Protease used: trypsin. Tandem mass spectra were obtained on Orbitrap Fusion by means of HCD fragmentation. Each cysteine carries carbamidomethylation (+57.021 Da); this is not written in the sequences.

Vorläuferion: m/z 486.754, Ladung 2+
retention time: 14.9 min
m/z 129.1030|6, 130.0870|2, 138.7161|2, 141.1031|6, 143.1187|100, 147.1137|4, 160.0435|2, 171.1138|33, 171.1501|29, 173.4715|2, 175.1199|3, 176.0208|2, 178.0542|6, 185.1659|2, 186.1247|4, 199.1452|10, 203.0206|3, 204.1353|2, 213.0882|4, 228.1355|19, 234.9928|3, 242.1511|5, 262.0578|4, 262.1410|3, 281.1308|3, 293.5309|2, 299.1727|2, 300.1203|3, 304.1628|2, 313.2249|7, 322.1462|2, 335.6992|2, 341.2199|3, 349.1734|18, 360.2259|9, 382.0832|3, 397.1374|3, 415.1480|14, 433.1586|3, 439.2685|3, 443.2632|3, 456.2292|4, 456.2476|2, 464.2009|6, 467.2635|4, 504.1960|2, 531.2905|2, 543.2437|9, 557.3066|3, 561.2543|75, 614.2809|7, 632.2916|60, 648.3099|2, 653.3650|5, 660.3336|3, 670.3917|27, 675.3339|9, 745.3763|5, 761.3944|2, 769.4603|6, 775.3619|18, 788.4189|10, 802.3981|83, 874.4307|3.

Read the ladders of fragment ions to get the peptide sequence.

In neutral form, the 2+ precursor at m/z 486.754 has a mass of 971.493 Da.

With water plus a proton (19.018) as the starting point, the y ladder from the C-terminus reads:
y1 147.1137: +128.0959 = K
y2 262.1410: +115.0273 = D
y3 349.1734: +87.0324 = S
y4 464.2009: +115.0275 = D
y5 561.2543: +97.0534 = P
y6 632.2916: +71.0373 = A
y7 745.3763: +113.0847 = L/I
y8 802.3981: +57.0218 = G
Last y ion to whole peptide (MH+): 170.10 = maybe A + V, or G + L/I; order not shown

b ladder, read from the N-terminal end, beginning with a proton (1.007):
b2 171.1138: +170.1065 = maybe A + V, or G + L/I; order not shown
b3 228.1355: +57.0217 = G
b4 341.2199: +113.0844 = L/I

Result: <170.1065>GLAPDSDK, incomplete where a mass is shown. Any L could be I.

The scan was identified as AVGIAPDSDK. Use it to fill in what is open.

AV accounts for the 170.1065 gap (calc. 170.106).
The whole peptide comes to 971.492 Da, against 971.493 measured.

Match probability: 0.99
Interpreted peaks:
mz,ion
143.1187,a2
802.3981,y8
561.2543,y5
632.2916,y6
171.1138,b2
228.1355,b3
349.1734,y3
415.1480,internal-PDSD
543.2437,y5-H2O
313.2249,a4
614.2809,y6-H2O
129.1030,y1-H2O
464.2009,y4
745.3763,y7
242.1511,internal-GIA
147.1137,y1
213.0882,internal-PD
262.1410,y2
300.1203,internal-PDS
341.2199,b4
281.1308,y5++
130.0870,y1-NH3